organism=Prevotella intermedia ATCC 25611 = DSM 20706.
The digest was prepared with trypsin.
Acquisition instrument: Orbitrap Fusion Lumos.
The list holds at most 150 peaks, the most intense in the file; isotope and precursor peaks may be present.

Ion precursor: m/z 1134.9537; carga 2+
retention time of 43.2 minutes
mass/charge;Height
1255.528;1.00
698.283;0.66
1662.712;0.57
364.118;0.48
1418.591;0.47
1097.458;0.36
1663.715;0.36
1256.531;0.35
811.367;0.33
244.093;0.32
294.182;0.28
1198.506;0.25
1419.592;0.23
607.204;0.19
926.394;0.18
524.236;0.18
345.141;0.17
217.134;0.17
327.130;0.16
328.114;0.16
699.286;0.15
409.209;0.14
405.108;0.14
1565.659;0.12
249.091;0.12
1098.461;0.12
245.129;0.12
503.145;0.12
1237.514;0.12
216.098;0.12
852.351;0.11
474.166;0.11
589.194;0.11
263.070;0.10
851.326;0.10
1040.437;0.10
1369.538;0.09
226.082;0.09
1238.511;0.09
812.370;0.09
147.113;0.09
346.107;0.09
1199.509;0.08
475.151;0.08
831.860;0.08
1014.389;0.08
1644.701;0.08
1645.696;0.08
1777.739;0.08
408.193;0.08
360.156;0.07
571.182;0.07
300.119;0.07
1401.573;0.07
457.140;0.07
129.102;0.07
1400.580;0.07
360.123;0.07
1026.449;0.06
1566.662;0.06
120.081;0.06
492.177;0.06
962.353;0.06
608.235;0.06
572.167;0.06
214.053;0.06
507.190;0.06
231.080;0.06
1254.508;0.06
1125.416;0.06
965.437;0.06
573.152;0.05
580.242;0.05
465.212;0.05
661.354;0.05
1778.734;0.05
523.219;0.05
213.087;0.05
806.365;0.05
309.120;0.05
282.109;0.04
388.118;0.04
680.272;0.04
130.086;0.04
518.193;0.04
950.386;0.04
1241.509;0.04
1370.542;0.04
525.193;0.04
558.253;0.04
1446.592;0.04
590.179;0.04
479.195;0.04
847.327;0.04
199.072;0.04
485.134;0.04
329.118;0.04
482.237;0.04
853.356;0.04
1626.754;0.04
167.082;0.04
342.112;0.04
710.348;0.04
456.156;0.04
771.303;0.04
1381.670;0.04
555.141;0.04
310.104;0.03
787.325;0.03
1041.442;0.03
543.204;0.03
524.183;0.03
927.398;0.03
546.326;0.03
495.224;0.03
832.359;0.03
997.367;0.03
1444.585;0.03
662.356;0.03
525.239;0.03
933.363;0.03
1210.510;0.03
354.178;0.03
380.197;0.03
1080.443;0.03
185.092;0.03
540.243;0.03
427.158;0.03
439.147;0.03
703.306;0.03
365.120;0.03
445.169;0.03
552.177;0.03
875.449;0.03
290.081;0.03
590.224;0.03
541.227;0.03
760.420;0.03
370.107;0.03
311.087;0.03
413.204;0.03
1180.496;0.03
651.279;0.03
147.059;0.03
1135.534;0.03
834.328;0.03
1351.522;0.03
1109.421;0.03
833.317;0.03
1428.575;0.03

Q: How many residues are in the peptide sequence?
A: 19 residues long.

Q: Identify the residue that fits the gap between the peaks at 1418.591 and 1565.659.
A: The difference is 147.068, which corresponds to phenylalanine (F), residue mass 147.068.

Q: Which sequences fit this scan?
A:
#1 NETM[+15.9949]DPFYGTGNDIC[+71.0371]DDFK (90%)

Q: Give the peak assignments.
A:
ion	m/z
imm. F	120.08
y1-H2O	129.10
y1-NH3	130.09
y1	147.11
internal DP-CO	185.09
internal DP	213.09
a2	216.10
internal PF-CO	217.13
b2-H2O	226.08
internal TM[+15.9949]-H2O	231.08
b2	244.09
internal PF	245.13
internal TM[+15.9949]	249.09
internal M[+15.9949]D	263.07
internal C[+71.0371]D	290.08
y2	294.18
b3-H2O	327.13
b3-NH3	328.11
b3-NH3 iso1	329.12
b3	345.14
internal TM[+15.9949]D-H2O	346.11
internal M[+15.9949]DP	360.12
internal DPF	360.16
internal TM[+15.9949]D	364.12
internal TM[+15.9949]D iso1	365.12
internal C[+71.0371]DD	405.11
internal PFY	408.19
y3	409.21
internal PFYG	465.21
b4-H2O	474.17
b4-NH3	475.15
b4	492.18
internal M[+15.9949]DPF	507.19
internal DIC[+71.0371]D	518.19
internal DPFY	523.22
y4	524.24
y4 iso1	525.24
b5-CH4SO	543.20
internal C[+71.0371]DDF	552.18
b5-H2O	589.19
b5-NH3	590.18
b5	607.20
y5-H2O	680.27
y5	698.28
y5 iso1	699.29
b7-CH4SO	787.33
y6	811.37
y6 iso1	812.37
y14++	831.86
y14++ iso1	832.36
b7-H2O	833.32
b7	851.33
y7	926.39
y7 iso1	927.40
b8-CH4SO	950.39
b8-NH3	997.37
b8	1014.39
y8	1040.44
y8 iso1	1041.44
y9	1097.46
y9 iso1	1098.46
y10-H2O	1180.50
y10	1198.51
y10 iso1	1199.51
y11-H2O	1237.51
y11-H2O iso1	1238.51
y11	1255.53
y11 iso1	1256.53
y12-H2O	1400.58
y12-NH3	1401.57
y12	1418.59
y12 iso1	1419.59
y13	1565.66
y13 iso1	1566.66
y14-H2O	1644.70
y14-H2O iso1	1645.70
y14	1662.71
y14 iso1	1663.72
y15	1777.74
y15 iso1	1778.73

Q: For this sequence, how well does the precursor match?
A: The error is -2.6 ppm, given a calculated m/z of 1134.9566.